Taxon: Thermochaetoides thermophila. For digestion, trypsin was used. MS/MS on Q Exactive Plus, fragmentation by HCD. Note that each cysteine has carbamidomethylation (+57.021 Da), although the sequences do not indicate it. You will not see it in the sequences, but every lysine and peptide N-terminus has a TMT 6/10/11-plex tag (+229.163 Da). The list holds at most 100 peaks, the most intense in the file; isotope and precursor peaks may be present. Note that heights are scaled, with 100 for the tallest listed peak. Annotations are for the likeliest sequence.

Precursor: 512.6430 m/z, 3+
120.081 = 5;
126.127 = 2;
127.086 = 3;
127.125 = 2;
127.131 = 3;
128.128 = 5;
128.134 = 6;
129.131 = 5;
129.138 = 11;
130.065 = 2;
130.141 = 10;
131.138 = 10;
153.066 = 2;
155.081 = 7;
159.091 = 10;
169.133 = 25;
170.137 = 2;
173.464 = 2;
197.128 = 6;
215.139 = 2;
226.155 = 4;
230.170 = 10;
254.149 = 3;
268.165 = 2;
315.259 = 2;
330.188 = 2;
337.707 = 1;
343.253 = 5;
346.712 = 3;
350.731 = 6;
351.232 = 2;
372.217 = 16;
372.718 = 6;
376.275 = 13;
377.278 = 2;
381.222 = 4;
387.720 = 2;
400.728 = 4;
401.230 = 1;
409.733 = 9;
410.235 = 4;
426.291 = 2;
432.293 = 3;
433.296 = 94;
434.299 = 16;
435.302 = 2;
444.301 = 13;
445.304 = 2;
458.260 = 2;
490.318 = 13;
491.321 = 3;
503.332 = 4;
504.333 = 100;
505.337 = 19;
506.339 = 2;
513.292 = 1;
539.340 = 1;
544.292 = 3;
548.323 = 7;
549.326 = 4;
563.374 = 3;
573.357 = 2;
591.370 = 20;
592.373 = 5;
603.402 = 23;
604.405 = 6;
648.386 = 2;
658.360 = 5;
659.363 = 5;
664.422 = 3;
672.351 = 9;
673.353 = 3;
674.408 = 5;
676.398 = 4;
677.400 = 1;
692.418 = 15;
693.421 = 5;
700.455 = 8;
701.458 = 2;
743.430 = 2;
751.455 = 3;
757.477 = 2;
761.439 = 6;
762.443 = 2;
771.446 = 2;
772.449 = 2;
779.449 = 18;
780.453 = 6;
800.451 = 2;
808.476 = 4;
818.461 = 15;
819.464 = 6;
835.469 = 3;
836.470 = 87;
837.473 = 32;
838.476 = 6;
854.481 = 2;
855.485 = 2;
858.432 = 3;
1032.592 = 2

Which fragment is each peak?
immonium F = 120.081 | tag reporter = 126.127 | int(GP-CO) = 127.086 | tag reporter = 127.125 | tag reporter = 127.131 | tag reporter = 128.128 | tag reporter = 128.134 | tag reporter = 129.131 | tag reporter = 129.138 | tag reporter = 130.141 | tag reporter = 131.138 | int(GP) = 155.081 | int(PV-CO) = 169.133 | int(PV-CO) 13C = 170.137 | int(PV) = 197.128 | whole tag = 230.170 | int(GPV) = 254.149 | int(PVA) = 268.165 | a1+ = 315.259 | b1+ = 343.253 | y5++ = 350.731 | y5++ 13C = 351.232 | y1+ = 376.275 | y1+ 13C = 377.278 | b2-H2O+ = 426.291 | y2+ = 433.296 | y2+ 13C = 434.299 | y2+ 13C2 = 435.302 | b2+ = 444.301 | b2+ 13C = 445.304 | y3+ = 504.333 | y3+ 13C = 505.337 | y3+ 13C2 = 506.339 | a3+ = 563.374 | b3-H2O+ = 573.357 | b3+ = 591.370 | b3+ 13C = 592.373 | y4+ = 603.402 | y4+ 13C = 604.405 | a4+ = 664.422 | b4-H2O+ = 674.408 | b4+ = 692.418 | b4+ 13C = 693.421 | y5+ = 700.455 | y5+ 13C = 701.458 | a5+ = 751.455 | y6+ = 757.477 | b5-H2O+ = 761.439 | b5-H2O+ 13C = 762.443 | b5+ = 779.449 | b5+ 13C = 780.453 | a6+ = 808.476 | b6-H2O+ = 818.461 | b6-H2O+ 13C = 819.464 | b6+ = 836.470 | b6+ 13C = 837.473 | b6+ 13C2 = 838.476 | b8+ = 1032.592

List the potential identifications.
LTFTSGPVAGK
Estimated confidence: confident, 99%

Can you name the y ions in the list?
y1, y2, y3, y4, y5 and y6.

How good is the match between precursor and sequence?
The calculated m/z comes out at 512.6448, for an error of -3.4 ppm.